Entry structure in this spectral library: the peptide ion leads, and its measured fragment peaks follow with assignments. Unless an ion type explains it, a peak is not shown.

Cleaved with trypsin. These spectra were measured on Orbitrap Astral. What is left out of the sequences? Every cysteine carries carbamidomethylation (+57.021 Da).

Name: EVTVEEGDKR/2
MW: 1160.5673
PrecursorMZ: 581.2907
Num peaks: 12
175.119 21 y1+
201.123 88 a2+
229.118 33 b2+
303.214 64 y2+
312.155 44 b3-H2O+
467.235 41 y8++
572.284 45 precursor-H2O++
604.304 36 y5+
715.334 21 y6-H2O+
733.347 100 y6+
832.415 41 y7+
933.464 69 y8+
Reliability: 0.99